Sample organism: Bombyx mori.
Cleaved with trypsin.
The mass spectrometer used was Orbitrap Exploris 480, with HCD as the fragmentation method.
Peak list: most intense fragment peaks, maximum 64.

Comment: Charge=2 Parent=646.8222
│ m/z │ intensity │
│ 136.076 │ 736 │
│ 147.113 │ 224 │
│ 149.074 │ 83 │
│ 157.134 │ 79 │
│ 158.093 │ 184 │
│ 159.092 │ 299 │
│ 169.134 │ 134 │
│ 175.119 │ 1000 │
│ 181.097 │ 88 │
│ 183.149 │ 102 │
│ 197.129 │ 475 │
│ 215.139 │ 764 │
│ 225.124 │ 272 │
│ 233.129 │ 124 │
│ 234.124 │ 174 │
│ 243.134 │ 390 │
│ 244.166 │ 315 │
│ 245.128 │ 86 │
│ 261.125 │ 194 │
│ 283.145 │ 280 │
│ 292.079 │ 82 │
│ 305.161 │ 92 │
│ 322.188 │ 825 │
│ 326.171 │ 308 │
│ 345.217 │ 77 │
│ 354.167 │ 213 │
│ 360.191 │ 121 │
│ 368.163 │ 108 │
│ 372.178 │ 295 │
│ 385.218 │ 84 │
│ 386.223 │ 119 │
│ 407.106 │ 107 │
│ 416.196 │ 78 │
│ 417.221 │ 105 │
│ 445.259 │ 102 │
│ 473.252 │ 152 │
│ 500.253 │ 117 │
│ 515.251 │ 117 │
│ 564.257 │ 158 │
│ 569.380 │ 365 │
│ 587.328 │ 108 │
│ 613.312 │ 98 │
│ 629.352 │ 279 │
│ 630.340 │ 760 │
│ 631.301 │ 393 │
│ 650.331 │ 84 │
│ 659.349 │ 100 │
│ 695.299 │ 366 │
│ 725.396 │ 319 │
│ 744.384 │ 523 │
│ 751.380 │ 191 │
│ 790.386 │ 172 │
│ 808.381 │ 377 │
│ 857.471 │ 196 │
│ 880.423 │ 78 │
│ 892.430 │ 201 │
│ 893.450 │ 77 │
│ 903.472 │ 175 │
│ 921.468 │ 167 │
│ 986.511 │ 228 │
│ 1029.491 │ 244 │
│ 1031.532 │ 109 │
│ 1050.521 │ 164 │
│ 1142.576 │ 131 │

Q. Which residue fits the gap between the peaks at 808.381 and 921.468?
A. A gap of 113.087 fits leucine or isoleucine (L/I), residue mass 113.084.

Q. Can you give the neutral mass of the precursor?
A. 1291.630 Da, from (m/z − 1.00728) × 2.

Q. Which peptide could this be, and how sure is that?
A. ELEILMM(+15.99)QNR (confidence 0.98)

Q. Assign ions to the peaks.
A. 175.119 y1 | 215.139 a2 | 744.384 y6-64 | 631.301 y5-64 | 243.134 b2 | 808.381 y6 | 695.299 y5 | 372.178 b3 | 225.124 b2-18 | 986.511 y8-64 | 354.167 b3-18 | 857.471 y7-64 | 158.093 y1-17 | 921.468 y7 | 564.257 y4 | 417.221 y3

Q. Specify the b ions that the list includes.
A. b2 and b3.

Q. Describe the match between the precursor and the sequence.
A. With a calculated m/z of 646.8205, the error comes to +2.6 ppm.